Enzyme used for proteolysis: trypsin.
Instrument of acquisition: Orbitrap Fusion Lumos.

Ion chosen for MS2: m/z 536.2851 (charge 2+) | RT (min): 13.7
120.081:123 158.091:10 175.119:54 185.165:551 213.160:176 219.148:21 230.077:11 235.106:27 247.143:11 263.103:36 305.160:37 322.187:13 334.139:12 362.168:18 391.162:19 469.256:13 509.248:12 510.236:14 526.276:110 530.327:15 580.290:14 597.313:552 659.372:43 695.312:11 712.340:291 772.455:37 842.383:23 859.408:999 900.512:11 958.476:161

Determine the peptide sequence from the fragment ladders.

Since the precursor at m/z 536.2851 has charge 2+, its neutral mass is 1070.556 Da.

From a start of water plus a proton (19.018), the y ions read from the C-terminal end:
y1 175.119: +156.101 = R
y2 322.187: +147.068 = F
y3 469.256: +147.069 = F
y4 526.276: +57.020 = G
y5 597.313: +71.037 = A
y6 712.340: +115.027 = D
y7 859.408: +147.068 = F
y8 958.476: +99.068 = V
Gap from the last y ion to MH+: 113.09 = L/I

Spectrum assigned to IVFDAGFFR (calc. 1070.555 Da). The steps do not tell L from I, so the letters chosen there are not shown by the ladders.

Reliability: 99%
Peak assignments: 175.119 = y1, 322.187 = y2, 469.256 = y3, 526.276 = y4, 597.313 = y5, 712.340 = y6, 859.408 = y7, 958.476 = y8, 213.160 = b2, 158.091 = y1-NH3, 305.160 = y2-NH3, 509.248 = y4-NH3, 580.290 = y5-NH3, 695.312 = y6-NH3, 842.383 = y7-NH3, 185.165 = a2, 219.148 = internal VF-CO, 235.106 = internal FD-CO, 247.143 = internal VF, 263.103 = internal FD, 334.139 = internal FDA, 362.168 = internal VFD, 391.162 = internal FDAG, 120.081 = imm. F